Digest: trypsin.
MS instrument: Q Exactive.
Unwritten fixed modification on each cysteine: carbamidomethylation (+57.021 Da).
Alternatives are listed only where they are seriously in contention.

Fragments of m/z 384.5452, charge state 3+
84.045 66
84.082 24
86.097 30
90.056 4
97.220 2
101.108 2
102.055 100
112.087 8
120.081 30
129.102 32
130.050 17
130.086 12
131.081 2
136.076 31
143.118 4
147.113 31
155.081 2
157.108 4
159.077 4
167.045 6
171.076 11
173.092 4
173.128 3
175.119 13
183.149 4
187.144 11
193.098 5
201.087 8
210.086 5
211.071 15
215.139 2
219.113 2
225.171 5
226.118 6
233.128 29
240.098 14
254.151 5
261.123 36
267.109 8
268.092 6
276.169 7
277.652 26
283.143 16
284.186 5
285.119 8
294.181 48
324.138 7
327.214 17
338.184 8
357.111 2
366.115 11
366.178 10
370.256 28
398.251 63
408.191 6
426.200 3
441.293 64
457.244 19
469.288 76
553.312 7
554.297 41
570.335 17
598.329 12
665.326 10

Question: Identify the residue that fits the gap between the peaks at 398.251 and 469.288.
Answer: The spacing comes out at 71.037. That corresponds to alanine (A), residue mass 71.037.

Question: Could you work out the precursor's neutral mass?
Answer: The expression (m/z − 1.00728) × 3 evaluates to 1150.614 Da.

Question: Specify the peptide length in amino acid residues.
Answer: 10 residues in total.

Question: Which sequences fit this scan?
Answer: RIGAAEPYFK [high, 99%]

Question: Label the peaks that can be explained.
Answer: immonium E-18 (84.045), immonium K-17 (84.082), immonium L/I (86.097), immonium K (101.108), immonium E (102.055), immonium R-17 (112.087), immonium F (120.081), y1-18 (129.102), y1-17 (130.086), immonium Y (136.076), y1 (147.113), y2-18 (276.169), y4(2+) (277.652), y2 (294.181), b3 (327.214), a4 (370.256), b4 (398.251), int. PYF (408.191), a5 (441.293), y3 (457.244), b5 (469.288), y4 (554.297), a6 (570.335), b6 (598.329), y5-18 (665.326)